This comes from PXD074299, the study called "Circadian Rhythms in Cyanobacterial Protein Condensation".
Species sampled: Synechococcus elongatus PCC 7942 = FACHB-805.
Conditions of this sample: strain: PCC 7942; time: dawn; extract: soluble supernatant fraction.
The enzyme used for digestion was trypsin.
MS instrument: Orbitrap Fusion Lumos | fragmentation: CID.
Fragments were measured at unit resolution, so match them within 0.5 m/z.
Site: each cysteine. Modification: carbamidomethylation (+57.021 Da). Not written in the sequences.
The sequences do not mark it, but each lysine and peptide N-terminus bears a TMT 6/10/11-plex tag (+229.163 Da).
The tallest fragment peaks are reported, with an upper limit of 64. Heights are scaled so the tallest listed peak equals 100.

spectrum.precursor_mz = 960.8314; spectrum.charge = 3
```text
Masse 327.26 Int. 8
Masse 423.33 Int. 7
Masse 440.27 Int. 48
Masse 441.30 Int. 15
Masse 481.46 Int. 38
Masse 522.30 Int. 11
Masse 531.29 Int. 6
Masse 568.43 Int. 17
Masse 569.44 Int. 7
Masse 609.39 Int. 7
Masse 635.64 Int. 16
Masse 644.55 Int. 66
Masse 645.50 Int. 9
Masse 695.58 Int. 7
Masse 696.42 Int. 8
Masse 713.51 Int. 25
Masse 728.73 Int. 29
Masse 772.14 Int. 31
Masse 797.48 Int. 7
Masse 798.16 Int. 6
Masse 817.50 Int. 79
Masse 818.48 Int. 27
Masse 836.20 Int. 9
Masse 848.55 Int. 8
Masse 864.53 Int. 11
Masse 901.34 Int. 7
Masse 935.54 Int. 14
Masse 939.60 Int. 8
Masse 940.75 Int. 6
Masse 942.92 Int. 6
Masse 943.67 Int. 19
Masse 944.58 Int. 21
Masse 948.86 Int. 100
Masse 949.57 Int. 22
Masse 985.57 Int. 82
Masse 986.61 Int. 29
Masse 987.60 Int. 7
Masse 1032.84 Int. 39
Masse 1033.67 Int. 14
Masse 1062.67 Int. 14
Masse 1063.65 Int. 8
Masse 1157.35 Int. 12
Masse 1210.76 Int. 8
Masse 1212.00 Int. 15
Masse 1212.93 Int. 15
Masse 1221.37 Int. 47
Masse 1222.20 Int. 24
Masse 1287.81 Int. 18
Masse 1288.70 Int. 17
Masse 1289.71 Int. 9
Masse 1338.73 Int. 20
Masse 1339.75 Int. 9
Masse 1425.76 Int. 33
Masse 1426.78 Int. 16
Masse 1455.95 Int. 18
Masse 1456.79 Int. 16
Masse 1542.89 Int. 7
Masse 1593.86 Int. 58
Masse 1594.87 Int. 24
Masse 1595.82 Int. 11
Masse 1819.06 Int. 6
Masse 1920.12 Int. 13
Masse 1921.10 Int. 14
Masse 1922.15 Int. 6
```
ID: SVDGTQPAPQQSPAPQTPPAQQPPAR
Est. probability: 0.99
Alternatives: none close
Modifications: only the fixed ones
Molecular formula: C121[13C]4H199N36[15N]O41
Calculated mass: 2879.4729 Da
Precursor mass error: -0.2 ppm
Matched intensity: 81%
Peaks accounted for: 440.27: y4, 568.43: y5, 696.42: y6, 864.53: y8, 481.46: y9++, 1062.67: y10, 1287.81: y12, 644.55: y12++, 1455.95: y14, 728.73: y14++, 1542.89: y15, 772.14: y15++, 836.20: y16++, 948.86: y18++, 1032.84: y20++, 531.29: b3, 817.50: b6, 985.57: b8, 1210.76: b10, 1338.73: b11, 1425.76: b12, 713.51: b12++, 1593.86: b14, 797.48: b14++, 1819.06: b16, 1920.12: b17, 1157.35: b21++, 1221.37: b22++, 423.33: y4-NH3, 944.58: y9-NH3, 939.60: y18-H2O++, 441.30: y4 M+1, 569.44: y5 M+1, 818.48: b6 M+1, 986.61: b8 M+1, 1063.65: y10 M+1, 1288.70: y12 M+1, 1339.75: b11 M+1, 1426.78: b12 M+1, 1456.79: y14 M+1, 1594.87: b14 M+1, 1921.10: b17 M+1